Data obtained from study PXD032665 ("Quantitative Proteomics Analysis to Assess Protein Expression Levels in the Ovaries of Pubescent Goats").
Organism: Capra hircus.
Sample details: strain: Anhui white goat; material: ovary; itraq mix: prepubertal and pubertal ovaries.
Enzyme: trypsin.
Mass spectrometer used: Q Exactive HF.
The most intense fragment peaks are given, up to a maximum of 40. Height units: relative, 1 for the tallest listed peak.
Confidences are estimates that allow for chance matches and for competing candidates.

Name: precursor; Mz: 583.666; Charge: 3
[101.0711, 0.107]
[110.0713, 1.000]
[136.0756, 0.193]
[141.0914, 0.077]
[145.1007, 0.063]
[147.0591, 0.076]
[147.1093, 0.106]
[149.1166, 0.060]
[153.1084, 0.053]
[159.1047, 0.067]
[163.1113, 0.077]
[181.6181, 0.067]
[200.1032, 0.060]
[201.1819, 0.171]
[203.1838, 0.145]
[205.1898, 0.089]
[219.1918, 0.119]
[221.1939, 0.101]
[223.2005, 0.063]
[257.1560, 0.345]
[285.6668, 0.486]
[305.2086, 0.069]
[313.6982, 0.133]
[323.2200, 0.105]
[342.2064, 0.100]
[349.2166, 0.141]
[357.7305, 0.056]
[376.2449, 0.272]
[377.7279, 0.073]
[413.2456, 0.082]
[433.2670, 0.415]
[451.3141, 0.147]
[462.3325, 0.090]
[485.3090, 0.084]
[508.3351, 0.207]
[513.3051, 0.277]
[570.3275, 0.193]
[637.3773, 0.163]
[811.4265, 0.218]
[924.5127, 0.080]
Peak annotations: 101.0711 = immonium Q | 110.0713 = immonium H | 200.1032 = internal AQ | 257.1560 = b(2)++ | 305.2086 = intact tag | 313.6982 = b(3)++ | 349.2166 = b(4)++ | 376.2449 = b(1) | 413.2456 = b(5)++ | 485.3090 = a(2) | 513.3051 = b(2) | 811.4265 = y(4) | 924.5127 = y(5)
Peptide matches:
1. (+304.21)-AHIAQLC(+57.02)EK(+304.21)A (confidence 0.99)
Monoisotopic mass: 1747.9864 Da
Matched intensity: 45%
Bonds covered: 6 of 9
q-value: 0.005
Precursor neutral mass: 1747.976 Da
Order taken from the database: C7-A10